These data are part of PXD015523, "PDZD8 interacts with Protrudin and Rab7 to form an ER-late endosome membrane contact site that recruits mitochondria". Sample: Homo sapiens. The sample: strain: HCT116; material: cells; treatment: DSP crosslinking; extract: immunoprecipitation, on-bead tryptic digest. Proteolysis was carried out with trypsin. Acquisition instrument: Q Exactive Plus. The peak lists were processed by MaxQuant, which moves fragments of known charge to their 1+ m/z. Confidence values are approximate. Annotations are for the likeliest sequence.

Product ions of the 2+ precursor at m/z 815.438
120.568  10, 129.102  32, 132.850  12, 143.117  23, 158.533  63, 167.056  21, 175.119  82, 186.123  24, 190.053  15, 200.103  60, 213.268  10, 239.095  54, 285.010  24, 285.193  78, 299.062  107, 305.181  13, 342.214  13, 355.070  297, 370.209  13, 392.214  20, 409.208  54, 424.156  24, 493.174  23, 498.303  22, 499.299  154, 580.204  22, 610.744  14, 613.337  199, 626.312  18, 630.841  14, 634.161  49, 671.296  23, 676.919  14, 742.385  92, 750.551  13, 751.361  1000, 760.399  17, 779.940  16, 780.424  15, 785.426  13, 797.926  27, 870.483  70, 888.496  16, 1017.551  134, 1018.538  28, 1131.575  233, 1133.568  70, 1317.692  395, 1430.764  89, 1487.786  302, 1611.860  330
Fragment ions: 175.119 is y1 +R, 499.299 is y4 +PNL, 742.385 is y6 +EN, 870.483 is y7 +K, 630.841 is y10++ +KDF, 1317.692 is y11 +G, 1430.764 is y12 +I, 1487.786 is y13 +G, 200.103 is b3 +AAG, 370.209 is b5 +IG, 498.303 is b6 +K, 613.337 is b7 +D, 760.399 is b8 +F, 888.496 is b9 +K, 1131.575 is b11 +EN, 342.214 is a5, 186.123 is internal-GK
Shortlist:
#1 AAGIGKDFKENPNLR	almost certain
PTMs: none
Formula: C71H116N22O22
Theoretical neutral mass: 1628.8635 Da
Intensity explained: 40%
Neutral mass: 1628.861 Da